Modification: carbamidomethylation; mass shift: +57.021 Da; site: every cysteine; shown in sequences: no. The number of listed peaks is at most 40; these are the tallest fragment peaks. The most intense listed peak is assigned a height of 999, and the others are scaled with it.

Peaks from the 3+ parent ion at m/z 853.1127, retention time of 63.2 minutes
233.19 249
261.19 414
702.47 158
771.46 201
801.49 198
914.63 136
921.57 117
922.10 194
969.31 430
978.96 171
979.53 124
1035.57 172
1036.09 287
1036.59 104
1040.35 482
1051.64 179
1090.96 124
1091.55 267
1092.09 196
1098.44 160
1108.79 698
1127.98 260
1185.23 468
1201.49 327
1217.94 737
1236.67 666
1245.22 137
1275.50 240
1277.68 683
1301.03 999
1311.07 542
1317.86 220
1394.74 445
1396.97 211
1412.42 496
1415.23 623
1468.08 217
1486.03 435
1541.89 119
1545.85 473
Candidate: LFVQNNGNEPVFFHIVGEILDR 0.90
Calculated mass: 2556.3125 Da | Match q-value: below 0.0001 | Taxon: Nitrosopumilus maritimus | Measured neutral mass: 2556.316 Da
Annotated peaks:
702.47: y_6
801.49: y_7
914.63: y_8
1051.64: y_9
1541.89: y_13
771.46: y_13++
921.57: y_16++
978.96: y_17++
1035.57: y_18++
261.19: b_2
233.19: a_2
1090.96: y_19-H2O++ or y_19-NH3++

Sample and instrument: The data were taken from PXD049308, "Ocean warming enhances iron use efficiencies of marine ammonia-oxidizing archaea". The sample under study is from Nitrosopumilus maritimus SCM1. Sample conditions: strain: SCM1; material: whole cells; medium: trace metal clean medium with 1 mM ammonia. Enzymatic digestion was performed using trypsin. Tandem mass spectra were obtained on Orbitrap Fusion. Fragment m/z values are accurate only to about 0.5.